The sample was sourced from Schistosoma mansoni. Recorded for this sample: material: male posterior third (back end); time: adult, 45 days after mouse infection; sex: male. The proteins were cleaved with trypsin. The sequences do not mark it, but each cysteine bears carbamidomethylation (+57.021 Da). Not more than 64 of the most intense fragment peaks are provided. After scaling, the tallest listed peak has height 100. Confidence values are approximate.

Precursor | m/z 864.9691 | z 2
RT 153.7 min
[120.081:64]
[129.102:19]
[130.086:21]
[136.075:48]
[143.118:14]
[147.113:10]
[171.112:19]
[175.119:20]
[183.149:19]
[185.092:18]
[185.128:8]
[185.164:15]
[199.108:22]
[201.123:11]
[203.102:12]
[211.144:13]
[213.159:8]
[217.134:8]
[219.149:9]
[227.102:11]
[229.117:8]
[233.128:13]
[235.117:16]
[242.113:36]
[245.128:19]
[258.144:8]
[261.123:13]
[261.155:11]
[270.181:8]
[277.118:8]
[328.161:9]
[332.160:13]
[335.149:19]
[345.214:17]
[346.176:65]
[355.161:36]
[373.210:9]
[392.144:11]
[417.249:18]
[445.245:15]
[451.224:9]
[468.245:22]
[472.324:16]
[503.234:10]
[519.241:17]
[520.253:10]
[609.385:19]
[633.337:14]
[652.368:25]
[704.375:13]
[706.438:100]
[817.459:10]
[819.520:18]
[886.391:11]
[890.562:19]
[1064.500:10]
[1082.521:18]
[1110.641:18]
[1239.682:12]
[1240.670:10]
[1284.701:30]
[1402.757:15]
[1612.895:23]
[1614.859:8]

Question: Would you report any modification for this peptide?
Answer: No.

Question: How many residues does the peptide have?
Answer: It contains 15 residues.

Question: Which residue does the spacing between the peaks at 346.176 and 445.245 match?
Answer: The gap comes to 99.069. The residue that fits is valine (V), residue mass 99.068.

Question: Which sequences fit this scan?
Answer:
- TPFVPEQILAIQMNK, probability 0.99

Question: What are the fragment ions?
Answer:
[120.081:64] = imm(F)
[129.102:19] = y1-H2O
[130.086:21] = y1-NH3
[136.075:48] = none
[143.118:14] = none
[147.113:10] = y1
[171.112:19] = a2
[175.119:20] = none
[183.149:19] = none
[185.092:18] = none
[185.128:8] = none
[185.164:15] = none
[199.108:22] = b2
[201.123:11] = none
[203.102:12] = none
[211.144:13] = none
[213.159:8] = none
[217.134:8] = none
[219.149:9] = none
[227.102:11] = none
[229.117:8] = none
[233.128:13] = none
[235.117:16] = none
[242.113:36] = none
[245.128:19] = none
[258.144:8] = none
[261.123:13] = none
[261.155:11] = y2
[270.181:8] = none
[277.118:8] = none
[328.161:9] = b3-H2O
[332.160:13] = none
[335.149:19] = none
[345.214:17] = none
[346.176:65] = b3
[355.161:36] = PEQ internal
[373.210:9] = none
[392.144:11] = none
[417.249:18] = a4
[445.245:15] = b4
[451.224:9] = none
[468.245:22] = PEQI internal
[472.324:16] = none
[503.234:10] = none
[519.241:17] = none
[520.253:10] = y4
[609.385:19] = none
[633.337:14] = y5
[652.368:25] = PEQILA internal
[704.375:13] = y6
[706.438:100] = none
[817.459:10] = y7
[819.520:18] = none
[886.391:11] = none
[890.562:19] = none
[1064.500:10] = none
[1082.521:18] = none
[1110.641:18] = none
[1239.682:12] = none
[1240.670:10] = none
[1284.701:30] = y11
[1402.757:15] = none
[1612.895:23] = none
[1614.859:8] = none

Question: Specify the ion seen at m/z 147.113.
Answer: Assignment for m/z 147.113: y1, i.e. the last residue (K), charge 1+.